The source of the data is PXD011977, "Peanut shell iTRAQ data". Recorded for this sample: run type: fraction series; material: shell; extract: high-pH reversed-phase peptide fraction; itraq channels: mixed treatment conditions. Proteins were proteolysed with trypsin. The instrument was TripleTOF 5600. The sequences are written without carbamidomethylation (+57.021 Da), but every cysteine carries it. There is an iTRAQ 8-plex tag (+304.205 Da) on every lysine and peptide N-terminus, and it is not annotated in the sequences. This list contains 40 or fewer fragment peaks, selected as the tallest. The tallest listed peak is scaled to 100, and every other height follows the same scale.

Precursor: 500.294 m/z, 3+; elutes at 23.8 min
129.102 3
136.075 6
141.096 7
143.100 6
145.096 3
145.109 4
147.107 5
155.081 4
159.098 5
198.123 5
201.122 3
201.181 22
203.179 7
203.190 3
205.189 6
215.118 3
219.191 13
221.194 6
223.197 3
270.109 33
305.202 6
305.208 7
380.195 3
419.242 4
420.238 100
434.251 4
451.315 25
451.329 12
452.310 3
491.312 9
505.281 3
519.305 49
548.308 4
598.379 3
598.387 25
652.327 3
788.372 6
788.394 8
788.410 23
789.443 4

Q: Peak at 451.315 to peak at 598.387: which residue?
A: Measured gap 147.072 versus residue mass 147.068: a match to phenylalanine (F).

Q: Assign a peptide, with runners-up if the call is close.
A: DVPGDIFK
Posterior probability: 99%

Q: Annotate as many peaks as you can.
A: internal PG = 155.081 | internal PGD = 270.109 | b1 = 420.238 | y1 = 451.315 | a2 = 491.312 | b2 = 519.305 | y2 = 598.387 | b5 = 788.410

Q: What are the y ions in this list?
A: y1 and y2.

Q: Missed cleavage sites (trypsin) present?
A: No missed cleavages.

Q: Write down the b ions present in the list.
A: b1, b2 and b5.

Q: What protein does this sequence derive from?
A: Glucose-6-phosphate 1-dehydrogenase (Ahy_B01g051373, A0A445ALT1), residues 429 to 436; number of other genes with the same peptide: 1.